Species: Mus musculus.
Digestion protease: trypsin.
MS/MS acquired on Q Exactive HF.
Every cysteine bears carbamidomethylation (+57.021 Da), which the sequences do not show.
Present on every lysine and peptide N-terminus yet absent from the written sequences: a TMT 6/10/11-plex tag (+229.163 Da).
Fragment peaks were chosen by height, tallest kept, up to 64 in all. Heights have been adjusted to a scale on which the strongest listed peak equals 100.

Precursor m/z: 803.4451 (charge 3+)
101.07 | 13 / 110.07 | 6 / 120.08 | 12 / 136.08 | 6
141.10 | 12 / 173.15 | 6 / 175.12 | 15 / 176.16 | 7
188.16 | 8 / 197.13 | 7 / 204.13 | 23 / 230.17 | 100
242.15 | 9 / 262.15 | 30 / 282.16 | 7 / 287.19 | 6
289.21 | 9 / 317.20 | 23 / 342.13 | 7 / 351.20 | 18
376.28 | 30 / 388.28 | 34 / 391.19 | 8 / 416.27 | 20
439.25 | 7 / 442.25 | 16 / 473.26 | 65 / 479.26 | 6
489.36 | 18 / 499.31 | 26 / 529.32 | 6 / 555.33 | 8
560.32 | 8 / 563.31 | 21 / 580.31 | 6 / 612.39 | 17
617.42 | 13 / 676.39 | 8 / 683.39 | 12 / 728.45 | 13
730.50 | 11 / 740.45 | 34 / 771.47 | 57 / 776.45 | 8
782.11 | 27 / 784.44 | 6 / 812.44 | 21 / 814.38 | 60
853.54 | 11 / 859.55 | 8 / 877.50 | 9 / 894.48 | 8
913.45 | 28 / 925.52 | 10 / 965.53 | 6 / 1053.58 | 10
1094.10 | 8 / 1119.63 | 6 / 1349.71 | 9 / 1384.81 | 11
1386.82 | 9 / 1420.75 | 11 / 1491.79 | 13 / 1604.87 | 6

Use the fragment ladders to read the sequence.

In neutral form, the 3+ precursor at m/z 803.4451 has a mass of 2407.313 Da.

The y ladder begins at 19.018 (water plus a proton) and is read from the C-terminus:
y1 175.12: +156.10 = R
y2 262.15: +87.03 = S
y3 391.19: +129.04 = E
y5 877.50: +486.31 = a gap that could be E + K(+229.16)
y7 1119.63: +242.13 = a gap that could be E + L/I
y9 1349.71: +230.08 = a gap that could be E + T
y10 1420.75: +71.04 = A
y11 1491.79: +71.04 = A
y12 1604.87: +113.08 = L/I
MH+ exceeds the last y ion by 803.45, corresponding to a stretch of undetermined residues

b ladder (N-terminus first), start = proton (1.007):
b1 317.20: +316.19 = S with the terminal +229.16
b2 416.27: +99.07 = V
b3 563.31: +147.04 = M(+15.99)
b4 676.39: +113.08 = L/I

Given the precursor mass, the b ion at 676.39 and the y ion at 1604.87 break bonds that are 128.07 apart: Q

From these steps alone: SVM[+15.9949]LQLAA<gap 230.08><gap 242.13><gap 486.31>ESR. L stands for leucine or isoleucine, which have the same mass.

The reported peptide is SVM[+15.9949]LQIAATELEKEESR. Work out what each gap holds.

TE weighs 230.090, for the gap of 230.08.
LE weighs 242.127, for the gap of 242.13.
K[+229.1629]E weighs 486.300, for the gap of 486.31.
Calculated mass 2407.303 Da; observed 2407.313 Da.

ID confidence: 99%
Peak annotations:
101.07	Imm-Q
175.12	y1
230.17	intact tag
262.15	y2
289.21	a1
317.20	b1
388.28	a2
391.19	y3
416.27	b2
439.25	y5^2+
499.31	b3-CH4SO
560.32	y7^2+
563.31	b3
612.39	b4-CH4SO
676.39	b4
740.45	b5-CH4SO
782.11	precursor-CH4SO^3+
853.54	b6-CH4SO
877.50	y5
1119.63	y7
1349.71	y9
1420.75	y10
1491.79	y11
1604.87	y12